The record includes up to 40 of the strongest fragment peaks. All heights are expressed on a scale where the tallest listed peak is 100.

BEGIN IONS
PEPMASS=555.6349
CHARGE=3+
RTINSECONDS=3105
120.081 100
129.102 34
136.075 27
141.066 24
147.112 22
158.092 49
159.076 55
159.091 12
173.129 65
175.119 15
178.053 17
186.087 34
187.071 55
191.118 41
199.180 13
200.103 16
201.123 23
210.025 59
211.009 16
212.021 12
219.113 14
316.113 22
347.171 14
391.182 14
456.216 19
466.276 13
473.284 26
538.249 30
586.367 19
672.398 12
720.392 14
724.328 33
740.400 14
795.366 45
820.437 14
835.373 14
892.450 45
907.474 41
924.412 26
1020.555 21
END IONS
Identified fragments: 120.081 is Imm-F | 158.092 is a2+ | 907.474 is y8+ | 186.087 is b2+ | 129.102 is y1-H2O+ | 147.112 is y1+ | 1020.555 is y9+ | 347.171 is int AQF | 740.400 is y13++ | 820.437 is y7+
ID: NAAQFLLSTN(+0.98)DKTIK [more likely than not, 75%]
Measured neutral mass: 1663.883 Da

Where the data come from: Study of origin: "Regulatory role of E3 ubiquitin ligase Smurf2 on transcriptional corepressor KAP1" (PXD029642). The sample was prepared from Homo sapiens. Conditions of this sample: strain: HEK293T; material: cells; genotype: FLAG-KAP1 overexpression. Peptides were generated by digestion with trypsin. Which instrument and fragmentation? Q Exactive and HCD.